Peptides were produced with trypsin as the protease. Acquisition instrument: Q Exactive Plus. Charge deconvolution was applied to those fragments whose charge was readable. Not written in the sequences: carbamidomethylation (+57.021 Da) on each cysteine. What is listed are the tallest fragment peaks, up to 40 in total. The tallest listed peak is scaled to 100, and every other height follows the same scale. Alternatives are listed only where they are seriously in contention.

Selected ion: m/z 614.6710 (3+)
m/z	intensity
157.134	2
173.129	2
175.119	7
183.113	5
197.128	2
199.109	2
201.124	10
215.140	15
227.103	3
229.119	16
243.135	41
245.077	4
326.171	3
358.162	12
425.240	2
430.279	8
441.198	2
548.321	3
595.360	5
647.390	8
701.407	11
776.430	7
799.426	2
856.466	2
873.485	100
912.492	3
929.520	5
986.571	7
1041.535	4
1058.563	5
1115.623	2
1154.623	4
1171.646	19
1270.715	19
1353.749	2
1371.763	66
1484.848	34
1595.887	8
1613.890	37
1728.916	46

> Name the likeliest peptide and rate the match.
LDELTVIELDRDLAAR
Estimated confidence: confident

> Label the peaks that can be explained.
* 175.119 = y1
* 197.128 = int. LT-H2O
* 201.124 = a2
* 215.140 = int. LT
* 229.119 = b2
* 243.135 = int. EL
* 245.077 = int. DE
* 358.162 = b3
* 430.279 = y4
* 701.407 = y6
* 912.492 = y8-NH3
* 929.520 = y8
* 1041.535 = y9-NH3
* 1058.563 = y9
* 1154.623 = y10-NH3
* 1171.646 = y10
* 1270.715 = y11
* 1353.749 = y12-H2O
* 1371.763 = y12
* 1484.848 = y13
* 1595.887 = y14-H2O
* 1613.890 = y14
* 1728.916 = y15

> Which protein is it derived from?
Ribosomal RNA small subunit methyltransferase A (rsmA, A0A7H8U928), residues 59 to 74 (shared; other genes: 1).

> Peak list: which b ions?
b2 and b3.

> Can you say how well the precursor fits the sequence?
That is an error of +0.9 ppm, since the calculated m/z is 614.6704.